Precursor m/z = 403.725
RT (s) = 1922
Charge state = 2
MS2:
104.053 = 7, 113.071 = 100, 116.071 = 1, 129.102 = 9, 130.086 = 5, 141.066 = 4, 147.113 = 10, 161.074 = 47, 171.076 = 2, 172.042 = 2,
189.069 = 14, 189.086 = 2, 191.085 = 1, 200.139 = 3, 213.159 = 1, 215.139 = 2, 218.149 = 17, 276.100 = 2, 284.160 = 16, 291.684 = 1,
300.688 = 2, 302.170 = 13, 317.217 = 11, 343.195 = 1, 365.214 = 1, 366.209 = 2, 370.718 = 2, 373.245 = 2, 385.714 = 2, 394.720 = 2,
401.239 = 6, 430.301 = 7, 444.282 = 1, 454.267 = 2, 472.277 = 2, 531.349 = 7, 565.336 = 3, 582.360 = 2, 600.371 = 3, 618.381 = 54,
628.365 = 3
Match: GMSTLVAK
ID confidence: 99%
Also possible: none
Share of listed intensity explained: 65%; Backbone bonds with an ion: 6 of 7; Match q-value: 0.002; From protein: ATP synthase subunit beta, chloroplastic (atpB, P06284); Position in protein: 9-16; Protein's organism: Marchantia polymorpha; Neutral mass: 805.435 Da; Specificity: one end was not made by the enzyme
Labelled peaks: imm(M) = 104.05, y1-H2O = 129.10, y1-NH3 = 130.09, y1 = 147.11, a2 = 161.07, ST-H2O internal = 171.08, b2 = 189.07, ST internal = 189.09, y2-H2O = 200.14, LV internal = 213.16, TL internal = 215.14, y2 = 218.15, b3 = 276.10, STL-H2O internal = 284.16, y6-H2O(2+) = 300.69, STL internal = 302.17, y3 = 317.22, y7-H2O(2+) = 366.21, p-H2O(2+) = 394.72, STLV internal = 401.24, y4 = 430.30, y5 = 531.35, y6-H2O = 600.37, y6 = 618.38

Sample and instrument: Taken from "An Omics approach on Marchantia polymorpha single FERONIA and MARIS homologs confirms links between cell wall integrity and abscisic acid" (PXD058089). Sampled organism(s): Marchantia polymorpha. The sample: run type: fraction series; material: thallus with rhizoids; pooled conditions: Tak-1, Tak-2, Mpfer-1, Mpmri-1; extract: strong cation exchange fractionation; fraction: SCX fraction 6. Digested with trypsin. Instrument: Q Exactive Plus (fragmentation by HCD).